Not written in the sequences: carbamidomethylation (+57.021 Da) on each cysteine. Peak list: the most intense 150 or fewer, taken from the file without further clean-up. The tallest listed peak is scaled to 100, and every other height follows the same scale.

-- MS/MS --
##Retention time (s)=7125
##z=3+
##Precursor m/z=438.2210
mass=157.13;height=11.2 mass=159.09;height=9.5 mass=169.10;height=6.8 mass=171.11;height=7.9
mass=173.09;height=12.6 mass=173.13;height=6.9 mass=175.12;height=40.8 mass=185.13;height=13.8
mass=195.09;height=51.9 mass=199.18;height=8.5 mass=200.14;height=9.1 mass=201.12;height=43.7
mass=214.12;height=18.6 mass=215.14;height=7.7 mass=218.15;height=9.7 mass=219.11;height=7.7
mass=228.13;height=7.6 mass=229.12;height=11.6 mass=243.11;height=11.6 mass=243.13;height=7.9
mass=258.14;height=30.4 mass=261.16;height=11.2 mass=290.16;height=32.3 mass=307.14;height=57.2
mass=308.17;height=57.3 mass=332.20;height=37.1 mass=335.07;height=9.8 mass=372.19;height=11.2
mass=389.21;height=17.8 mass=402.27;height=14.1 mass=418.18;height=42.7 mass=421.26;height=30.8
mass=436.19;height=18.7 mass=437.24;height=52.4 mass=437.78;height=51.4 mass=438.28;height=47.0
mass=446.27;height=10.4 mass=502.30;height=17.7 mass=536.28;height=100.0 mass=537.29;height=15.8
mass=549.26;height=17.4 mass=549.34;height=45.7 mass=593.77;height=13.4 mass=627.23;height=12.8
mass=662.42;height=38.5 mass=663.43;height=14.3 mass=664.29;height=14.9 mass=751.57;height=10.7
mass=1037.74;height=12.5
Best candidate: HGLIDLDIECK
Match confidence: 0.90
Modifications: only the fixed ones; Elemental formula: C56H93N15O19S; Calculated mass: 1311.6493 Da; Explained intensity: 45%; Backbone bonds with an ion: 8 of 10; Protein's organism: Pseudomonas aeruginosa; Measured neutral mass: 1311.641 Da; Stretches of unproven order: H1-G2, C10-K11
Peak assignments:
ion	m/z
y2	307.14
y3	436.19
y4	549.26
y5	664.29
b2	195.09
b3	308.17
b4	421.26
b5	536.28
y3-H2O	418.18
b3-H2O	290.16
int GL	171.11
int ID-CO	201.12
int IE-CO	215.14
int ID	229.12
int IE	243.13
b5 M+1	537.29

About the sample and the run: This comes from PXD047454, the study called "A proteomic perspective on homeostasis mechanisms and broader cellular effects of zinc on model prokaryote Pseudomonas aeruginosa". organism=Pseudomonas aeruginosa PAO1. The sample: material: cells; medium: M9 minimal medium; time: 16 h (mid-log phase). The peptides come from proteins digested with trypsin. Run on Q Exactive.